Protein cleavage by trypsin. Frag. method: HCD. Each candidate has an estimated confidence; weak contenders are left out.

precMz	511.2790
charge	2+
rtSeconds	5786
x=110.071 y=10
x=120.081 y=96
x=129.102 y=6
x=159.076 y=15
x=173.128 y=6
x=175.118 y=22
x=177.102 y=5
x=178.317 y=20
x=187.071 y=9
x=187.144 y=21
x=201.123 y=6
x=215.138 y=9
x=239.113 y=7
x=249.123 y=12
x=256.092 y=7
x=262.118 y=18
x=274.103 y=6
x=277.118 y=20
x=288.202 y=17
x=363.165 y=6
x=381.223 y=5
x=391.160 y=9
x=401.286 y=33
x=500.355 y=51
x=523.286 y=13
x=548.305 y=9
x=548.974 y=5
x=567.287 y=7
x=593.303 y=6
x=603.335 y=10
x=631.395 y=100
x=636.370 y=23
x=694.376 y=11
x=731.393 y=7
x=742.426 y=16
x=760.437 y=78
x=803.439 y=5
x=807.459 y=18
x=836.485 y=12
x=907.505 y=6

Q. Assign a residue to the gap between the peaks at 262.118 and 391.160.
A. Measured gap 129.042 versus residue mass 129.043: a match to glutamate (E).

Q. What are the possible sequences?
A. GGFEMVLLR (prob. 99%)

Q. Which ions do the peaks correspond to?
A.
Imm-F	120.081
y(1)	175.118
int. FE-CO	249.123
b(3)	262.118
int. FE	277.118
y(2)	288.202
a(4)	363.165
b(4)	391.160
y(3)	401.286
y(4)	500.355
y(5)	631.395
y(6)-H2O	742.426
y(6)	760.437
y(7)	907.505
Probable second peptide in the scan: DASLLSAFAK, 2+, precursor 511.78. Ions: b(2) 187.071, b(3) 274.103, y(5) 523.286, y(6) 636.370, y(8) 836.485